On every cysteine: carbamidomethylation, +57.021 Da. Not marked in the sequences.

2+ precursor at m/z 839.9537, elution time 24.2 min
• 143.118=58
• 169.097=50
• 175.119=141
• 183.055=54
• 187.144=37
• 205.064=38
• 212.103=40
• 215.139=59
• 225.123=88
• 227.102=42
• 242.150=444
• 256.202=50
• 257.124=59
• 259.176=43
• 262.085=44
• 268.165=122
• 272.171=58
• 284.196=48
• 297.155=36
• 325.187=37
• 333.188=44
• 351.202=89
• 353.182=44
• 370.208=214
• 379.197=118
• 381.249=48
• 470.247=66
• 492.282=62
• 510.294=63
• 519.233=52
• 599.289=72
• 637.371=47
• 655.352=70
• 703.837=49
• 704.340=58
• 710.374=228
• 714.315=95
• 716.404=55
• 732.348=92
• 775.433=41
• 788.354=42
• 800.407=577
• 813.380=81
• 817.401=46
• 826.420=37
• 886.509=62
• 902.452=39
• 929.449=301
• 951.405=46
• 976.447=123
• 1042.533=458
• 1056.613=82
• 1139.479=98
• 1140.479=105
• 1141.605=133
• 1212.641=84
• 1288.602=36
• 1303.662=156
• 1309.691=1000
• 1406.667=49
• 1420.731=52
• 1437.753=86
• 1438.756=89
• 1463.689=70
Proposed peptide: LQQPAVLQ[Deamidated]PLASCPR
Posterior probability: 99%
Molecular formula: C73H123N21O22S | Share of listed intensity explained: 66% | Bond coverage: 10 of 14 | Protein match: Geranylgeranyl transferase type-2 subunit alpha (RABGGTA, Q92696) | Position in protein: 520-534 | Taxon: Homo sapiens | Measured neutral mass: 1677.893 Da | Residues whose order the peaks leave open: L1-Q2, P9-A11, S12-C13
Fragment assignments:
1309.691 → y12
800.407 → y7
1042.533 → y9
242.150 → b2
929.449 → y8
710.374 → y13-H2O(2+)
370.208 → b3
175.119 → y1
1141.605 → y10
268.165 → int PAV
1438.756 → y13+i
225.123 → b2-NH3
1437.753 → y13
1212.641 → y11
655.352 → y12(2+)
510.294 → int PAVLQ[Deamidated]
257.124 → int QQ
272.171 → y2
519.233 → y4
1420.731 → y13-NH3
169.097 → int PA
381.249 → int PAVL
284.196 → int AVL
637.371 → b6
353.182 → b3-NH3
227.102 → int Q[Deamidated]P
297.155 → int QPA

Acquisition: Source organism: Homo sapiens. Sample details: run type: fraction series; strain: Jurkat; material: cell lysate; extract: ubiquitinated peptides (COFRADIC enrichment); method: Q Exactive. The digesting enzyme was trypsin. Frag. method: HCD.